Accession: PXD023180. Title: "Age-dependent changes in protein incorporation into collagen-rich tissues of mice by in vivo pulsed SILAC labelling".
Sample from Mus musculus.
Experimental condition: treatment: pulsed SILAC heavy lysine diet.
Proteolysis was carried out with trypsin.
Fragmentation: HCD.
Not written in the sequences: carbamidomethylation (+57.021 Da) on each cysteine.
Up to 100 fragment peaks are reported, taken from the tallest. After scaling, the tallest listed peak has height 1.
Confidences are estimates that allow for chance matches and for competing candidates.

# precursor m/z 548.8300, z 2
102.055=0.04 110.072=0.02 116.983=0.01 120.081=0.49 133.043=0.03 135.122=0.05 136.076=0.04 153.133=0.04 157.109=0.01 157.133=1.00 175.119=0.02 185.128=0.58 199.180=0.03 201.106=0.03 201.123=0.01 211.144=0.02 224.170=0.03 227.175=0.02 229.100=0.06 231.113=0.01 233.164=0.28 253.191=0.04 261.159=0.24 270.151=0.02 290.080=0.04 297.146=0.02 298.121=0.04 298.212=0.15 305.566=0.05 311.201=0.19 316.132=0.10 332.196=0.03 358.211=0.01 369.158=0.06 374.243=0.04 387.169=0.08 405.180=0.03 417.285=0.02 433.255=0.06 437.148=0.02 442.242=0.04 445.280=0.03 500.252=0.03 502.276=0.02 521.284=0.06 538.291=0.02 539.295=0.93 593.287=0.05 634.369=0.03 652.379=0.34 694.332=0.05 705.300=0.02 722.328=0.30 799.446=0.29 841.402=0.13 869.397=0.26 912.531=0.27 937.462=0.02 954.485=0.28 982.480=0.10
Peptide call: AILFLPMSAK(+6)
Reliability: 0.99
Modified residues: a heavy SILAC label on K10 | Elemental formula: C46[13C]6H87N11O12S | Calculated mass: 1095.6458 Da | Measured neutral mass: 1095.645 Da | Residues the ladder does not order: A1-I2
Peaks accounted for:
| m/z | ion |
|---|---|
| 120.081 | imm. F |
| 135.122 | y1-18 |
| 153.133 | y1 |
| 157.133 | a2 |
| 185.128 | b2 |
| 199.180 | internal IL-28 |
| 201.106 | internal PM-28 |
| 211.144 | internal LP |
| 224.170 | y2 |
| 227.175 | internal IL |
| 229.100 | internal PM |
| 233.164 | internal LF-28 |
| 261.159 | internal LF |
| 270.151 | y5^2 |
| 298.121 | internal PMS-18 |
| 298.212 | b3 |
| 311.201 | y3 |
| 316.132 | internal PMS |
| 358.211 | internal FLP |
| 374.243 | internal ILF |
| 387.169 | internal PMSA |
| 417.285 | a4 |
| 442.242 | y4 |
| 445.280 | b4 |
| 521.284 | y5-18 |
| 539.295 | y5 |
| 634.369 | y6-18 |
| 652.379 | y6 |
| 799.446 | y7 |
| 912.531 | y8 |